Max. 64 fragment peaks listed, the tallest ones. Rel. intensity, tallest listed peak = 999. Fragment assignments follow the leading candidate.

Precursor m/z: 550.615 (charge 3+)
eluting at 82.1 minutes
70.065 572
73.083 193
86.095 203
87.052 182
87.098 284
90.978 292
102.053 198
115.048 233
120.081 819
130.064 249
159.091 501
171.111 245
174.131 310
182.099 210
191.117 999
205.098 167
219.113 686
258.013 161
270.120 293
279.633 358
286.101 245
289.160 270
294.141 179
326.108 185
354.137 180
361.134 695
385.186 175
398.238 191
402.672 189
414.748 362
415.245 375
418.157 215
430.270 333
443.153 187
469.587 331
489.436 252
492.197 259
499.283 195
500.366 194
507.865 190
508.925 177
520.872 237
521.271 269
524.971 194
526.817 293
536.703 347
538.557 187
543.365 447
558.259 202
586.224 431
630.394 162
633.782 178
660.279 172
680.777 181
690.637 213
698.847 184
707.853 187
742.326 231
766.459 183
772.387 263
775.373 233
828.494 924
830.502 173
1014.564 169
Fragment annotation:
* 70.065 = immonium P
* 86.095 = immonium L/I
* 120.081 = immonium F
* 159.091 = immonium W
* 191.117 = a_2+
* 219.113 = b_2+
* 361.134 = internal GSDT
* 385.186 = internal TWP
* 414.748 = y_8++
* 430.270 = y_4+
* 499.283 = y_9-NH3++
* 543.365 = y_5+
* 630.394 = y_6+
* 707.853 = y_14-NH3++
* 828.494 = y_8+
* 1014.564 = y_9+
Candidates:
  AFGGSDTWPTSLALAR (90%)
PTMs: none
Formula: C74H112N20O23
Matched intensity: 40%
Bonds covered: 6 of 15
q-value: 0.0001
Protein match: Electron transfer flavoprotein alpha/beta-subunit (fixA, I3R5W3)
Position in protein: 92-107
Species: Haloferax mediterranei
Observed mass: 1648.823 Da

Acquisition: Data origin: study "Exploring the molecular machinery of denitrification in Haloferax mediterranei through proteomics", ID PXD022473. The sample was sourced from Haloferax mediterranei ATCC 33500. Recorded for this sample: strain: R-4 (ATCC 33500); material: membrane fraction (detergent micelles); genotype: wild type; treatment: anaerobic with 50 mM nitrate (denitrifying); time: 6 days anaerobic incubation; medium: 20% salt water with 0.5% yeast extract; extract: Triton X-100 solubilised membrane proteins; method: reversed-phase peptide LC, positive ESI QTOF, Auto MS/MS. The digesting enzyme was trypsin. Ion dissociation was performed by CID.